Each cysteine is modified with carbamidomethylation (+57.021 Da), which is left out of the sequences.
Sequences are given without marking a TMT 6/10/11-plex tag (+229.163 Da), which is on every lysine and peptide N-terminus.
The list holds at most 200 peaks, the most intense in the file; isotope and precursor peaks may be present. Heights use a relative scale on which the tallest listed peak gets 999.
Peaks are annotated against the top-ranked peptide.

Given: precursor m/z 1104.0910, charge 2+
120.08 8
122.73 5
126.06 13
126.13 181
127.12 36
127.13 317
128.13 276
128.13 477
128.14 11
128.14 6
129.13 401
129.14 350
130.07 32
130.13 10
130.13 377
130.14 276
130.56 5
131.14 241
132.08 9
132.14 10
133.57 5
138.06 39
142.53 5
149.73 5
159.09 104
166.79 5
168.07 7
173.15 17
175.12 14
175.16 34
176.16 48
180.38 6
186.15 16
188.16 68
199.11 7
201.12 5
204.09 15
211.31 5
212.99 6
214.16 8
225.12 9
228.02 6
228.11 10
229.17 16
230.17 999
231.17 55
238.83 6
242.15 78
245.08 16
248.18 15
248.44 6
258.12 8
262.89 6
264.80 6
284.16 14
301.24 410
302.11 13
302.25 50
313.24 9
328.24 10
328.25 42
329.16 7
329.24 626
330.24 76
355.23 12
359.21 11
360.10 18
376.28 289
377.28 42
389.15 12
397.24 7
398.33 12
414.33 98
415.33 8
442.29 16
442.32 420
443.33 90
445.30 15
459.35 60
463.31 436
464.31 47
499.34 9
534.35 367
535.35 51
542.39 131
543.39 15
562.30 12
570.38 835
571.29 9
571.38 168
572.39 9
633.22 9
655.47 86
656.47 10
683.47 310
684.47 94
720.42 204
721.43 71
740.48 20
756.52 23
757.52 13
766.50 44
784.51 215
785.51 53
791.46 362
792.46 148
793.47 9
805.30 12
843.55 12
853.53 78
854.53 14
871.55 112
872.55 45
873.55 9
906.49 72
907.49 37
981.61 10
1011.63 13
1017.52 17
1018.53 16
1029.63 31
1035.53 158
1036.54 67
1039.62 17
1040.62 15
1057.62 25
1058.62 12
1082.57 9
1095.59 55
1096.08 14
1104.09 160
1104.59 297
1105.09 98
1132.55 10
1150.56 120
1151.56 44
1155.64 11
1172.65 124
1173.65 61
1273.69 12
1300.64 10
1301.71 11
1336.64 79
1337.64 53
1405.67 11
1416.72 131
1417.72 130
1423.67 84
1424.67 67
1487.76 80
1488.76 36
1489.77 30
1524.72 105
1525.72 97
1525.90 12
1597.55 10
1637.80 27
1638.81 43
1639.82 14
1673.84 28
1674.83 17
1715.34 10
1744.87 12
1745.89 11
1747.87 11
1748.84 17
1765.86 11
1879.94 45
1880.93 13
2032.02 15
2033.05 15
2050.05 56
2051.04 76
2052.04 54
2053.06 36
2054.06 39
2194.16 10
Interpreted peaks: 376.28 y1, 463.31 y2, 534.35 y3, 720.42 y4, 791.46 y5, 906.49 y6, 1035.53 y7, 1150.56 y8, 1336.64 y9, 1423.67 y10, 1524.72 y11, 1637.80 y12, 1765.86 y13, 329.24 b1, 442.32 b2, 570.38 b3, 683.47 b4, 784.51 b5, 871.55 b6, 1057.62 b7, 1172.65 b8, 1416.72 b10, 1487.76 b11, 1673.84 b12, 1744.87 b13, 445.30 y2-H2O, 1017.52 y7-H2O, 1132.55 y8-H2O, 1405.67 y10-H2O, 1748.84 y13-NH3, 766.50 b5-H2O, 853.53 b6-H2O, 1039.62 b7-H2O, 1155.64 b8-NH3, 301.24 a1, 414.33 a2, 542.39 a3, 655.47 a4, 756.52 a5, 843.55 a6, 1029.63 a7, 1095.59 parent-NH3++, 1104.09 parent++, 214.16 int(LQ-CO), 242.15 int(LQ), 245.08 int(DE), 258.12 int(AW), 302.11 int(WD), 329.16 int(AWA), 355.23 int(LQL), 360.10 int(DED), 389.15 int(SWD), 159.09 Imm-W, 230.17 intact tag, 126.13 tag reporter, 127.12 tag reporter, 127.13 tag reporter, 128.13 tag reporter, 128.13 tag reporter, 128.14 tag reporter, 128.14 tag reporter, 129.13 tag reporter, 129.14 tag reporter, 130.13 tag reporter, 130.13 tag reporter, 130.14 tag reporter, 131.14 tag reporter, 132.14 tag reporter isotope, 231.17 intact tag isotope, 302.25 a1 isotope, 330.24 b1 isotope, 377.28 y1 isotope, 415.33 a2 isotope, 443.33 b2 isotope, 464.31 y2 isotope, 535.35 y3 isotope, 543.39 a3 isotope, 571.38 b3 isotope, 572.39 b3 2nd isotope, 656.47 a4 isotope, 684.47 b4 isotope, 721.43 y4 isotope, 757.52 a5 isotope, 785.51 b5 isotope, 792.46 y5 isotope, 793.47 y5 2nd isotope, 854.53 b6-H2O isotope, 872.55 b6 isotope, 873.55 b6 2nd isotope, 907.49 y6 isotope, 1018.53 y7-H2O isotope, 1036.54 y7 isotope, 1040.62 b7-H2O isotope, 1058.62 b7 isotope, 1096.08 parent-NH3++ isotope, 1104.59 parent++ isotope, 1105.09 parent++ 2nd isotope, 1151.56 y8 isotope, 1173.65 b8 isotope, 1337.64 y9 isotope, 1417.72 b10 isotope, 1424.67 y10 isotope, 1488.76 b11 isotope, 1489.77 b11 2nd isotope, 1525.72 y11 isotope, 1638.81 y12 isotope, 1639.82 y12 2nd isotope, 1674.83 b12 isotope
Top hit: VLQLTSWDEDAWASK [firm, 99%]
Mods: only the fixed ones
Calculated monoisotopic mass: 2206.1676 Da
Mass error: -0.1 ppm
Intensity explained: 92%
Cleavages seen: 14 of 14
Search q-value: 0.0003
Species: Homo sapiens

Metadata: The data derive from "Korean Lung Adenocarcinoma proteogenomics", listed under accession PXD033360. Organism of origin: Homo sapiens. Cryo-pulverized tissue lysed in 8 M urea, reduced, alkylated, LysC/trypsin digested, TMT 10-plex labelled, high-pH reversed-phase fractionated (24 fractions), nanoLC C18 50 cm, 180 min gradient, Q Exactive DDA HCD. Proteolysis was carried out with trypsin. Spectra from Q Exactive, fragmentation method HCD.